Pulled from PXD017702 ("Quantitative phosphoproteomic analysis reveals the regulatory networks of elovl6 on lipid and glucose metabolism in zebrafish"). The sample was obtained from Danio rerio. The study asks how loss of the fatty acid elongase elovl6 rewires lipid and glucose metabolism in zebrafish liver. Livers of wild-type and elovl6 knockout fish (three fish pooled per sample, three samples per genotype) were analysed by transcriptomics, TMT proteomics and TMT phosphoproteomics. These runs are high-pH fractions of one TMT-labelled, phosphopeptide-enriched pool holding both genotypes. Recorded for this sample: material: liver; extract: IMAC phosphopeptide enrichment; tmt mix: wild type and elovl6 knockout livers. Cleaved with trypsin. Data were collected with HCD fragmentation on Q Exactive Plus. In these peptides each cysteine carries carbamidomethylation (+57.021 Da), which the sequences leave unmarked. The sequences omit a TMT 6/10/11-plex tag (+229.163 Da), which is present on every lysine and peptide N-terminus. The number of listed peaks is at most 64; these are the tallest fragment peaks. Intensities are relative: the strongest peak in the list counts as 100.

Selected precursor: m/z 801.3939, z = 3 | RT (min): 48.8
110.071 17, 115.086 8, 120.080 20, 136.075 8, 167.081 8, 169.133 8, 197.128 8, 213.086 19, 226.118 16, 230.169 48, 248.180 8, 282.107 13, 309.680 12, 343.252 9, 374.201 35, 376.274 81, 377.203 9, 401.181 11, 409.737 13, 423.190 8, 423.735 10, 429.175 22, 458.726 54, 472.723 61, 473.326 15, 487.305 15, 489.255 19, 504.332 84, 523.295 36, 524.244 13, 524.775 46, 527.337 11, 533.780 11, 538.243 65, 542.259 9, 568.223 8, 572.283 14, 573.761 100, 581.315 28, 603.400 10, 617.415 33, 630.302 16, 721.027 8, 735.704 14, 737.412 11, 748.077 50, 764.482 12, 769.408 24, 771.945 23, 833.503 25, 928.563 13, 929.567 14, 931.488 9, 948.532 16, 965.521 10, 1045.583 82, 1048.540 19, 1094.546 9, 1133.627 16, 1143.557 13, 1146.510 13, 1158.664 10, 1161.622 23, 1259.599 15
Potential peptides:
1. RYS(ph)EVMALPDS(ph)FIQK, 0.99
Mass error: +1.6 ppm
Protein: Pyruvate kinase (pklr, Q7SXK3)
Organism: Danio rerio
Precursor neutral mass: 2401.160 Da
Peak annotations:
110.071 17 ?, 115.086 8 ?, 120.080 20 Imm-F, 136.075 8 Imm-Y, 167.081 8 ?, 169.133 8 ?, 197.128 8 ?, 213.086 19 int. PD, 226.118 16 ?, 230.169 48 tag ion, 248.180 8 ?, 282.107 13 ?, 309.680 12 b_3-H3PO4²⁺, 343.252 9 ?, 374.201 35 b_4-H3PO4²⁺, 376.274 81 y_1, 377.203 9 ?, 401.181 11 ?, 409.737 13 ?, 423.190 8 b_4²⁺, 423.735 10 b_5-H3PO4²⁺, 429.175 22 ?, 458.726 54 ?, 472.723 61 b_5²⁺, 473.326 15 ?, 487.305 15 y_2-NH3, 489.255 19 b_6-H3PO4²⁺, 504.332 84 y_2, 523.295 36 y_7-H3PO4²⁺, 524.244 13 ?, 524.775 46 b_7-H3PO4²⁺, 527.337 11 ?, 533.780 11 ?, 538.243 65 b_6²⁺, 542.259 9 ?, 568.223 8 ?, 572.283 14 y_7²⁺, 573.761 100 b_7²⁺, 581.315 28 b_8-H3PO4²⁺, 603.400 10 ?, 617.415 33 y_3, 630.302 16 b_8²⁺, 721.027 8 ?, 735.704 14 ?, 737.412 11 ?, 748.077 50 ?, 764.482 12 y_4, 769.408 24 ?, 771.945 23 ?, 833.503 25 y_5-H3PO4, 928.563 13 ?, 929.567 14 ?, 931.488 9 y_5, 948.532 16 y_6-H3PO4, 965.521 10 ?, 1045.583 82 y_7-H3PO4, 1048.540 19 b_7-H3PO4, 1094.546 9 ?, 1133.627 16 ?, 1143.557 13 y_7, 1146.510 13 b_7, 1158.664 10 y_8-H3PO4, 1161.622 23 b_8-H3PO4, 1259.599 15 b_8